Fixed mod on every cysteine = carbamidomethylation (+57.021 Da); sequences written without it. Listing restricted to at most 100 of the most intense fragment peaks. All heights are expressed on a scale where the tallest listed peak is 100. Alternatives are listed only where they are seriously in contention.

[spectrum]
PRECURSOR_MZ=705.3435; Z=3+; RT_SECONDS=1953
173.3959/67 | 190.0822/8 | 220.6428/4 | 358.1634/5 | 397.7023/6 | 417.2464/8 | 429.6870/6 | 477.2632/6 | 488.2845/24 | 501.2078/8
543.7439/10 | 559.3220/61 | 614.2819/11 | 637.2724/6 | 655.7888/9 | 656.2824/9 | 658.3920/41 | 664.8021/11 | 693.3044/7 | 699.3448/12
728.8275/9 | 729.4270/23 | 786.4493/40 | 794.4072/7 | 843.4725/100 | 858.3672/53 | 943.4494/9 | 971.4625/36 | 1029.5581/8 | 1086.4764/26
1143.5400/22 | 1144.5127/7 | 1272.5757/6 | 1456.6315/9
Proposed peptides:
  AQ[+0.9840]HYLDEIDGQGGAVAAIER [0.90]
Calculated monoisotopic mass: 2113.0076 Da; Share of listed intensity explained: 71%; Backbone bonds with an ion: 10 of 19; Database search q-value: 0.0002; Organism: Ferrimicrobium acidiphilum; Observed mass: 2113.009 Da
Peak annotations: 417.25 = y3 | 488.28 = y4 | 559.32 = y5 | 658.39 = y6 | 729.43 = y7 | 786.45 = y8 | 843.47 = y9 | 501.21 = b4 | 858.37 = b7 | 429.69 = b7²⁺ | 1086.48 = b9 | 543.74 = b9²⁺ | 664.80 = b12²⁺ | 693.30 = b13²⁺ | 1456.63 = b14 | 728.83 = b14²⁺ | 477.26 = y10-H2O²⁺ | 655.79 = b12-H2O²⁺ | 656.28 = b12-NH3²⁺ | 699.34 = precursor-H2O³⁺ | 358.16 = internal LDE

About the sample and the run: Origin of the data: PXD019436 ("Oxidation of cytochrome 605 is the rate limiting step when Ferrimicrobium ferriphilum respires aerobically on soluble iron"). In terms of species, the sample is from Ferrimicrobium acidiphilum DSM 19497. Recorded for this sample: run type: fraction series; strain: DSM 19497; material: cells; fraction: basic reverse phase fraction 05. Protease used: trypsin. Fragmentation was carried out by HCD, with Orbitrap Fusion as the instrument.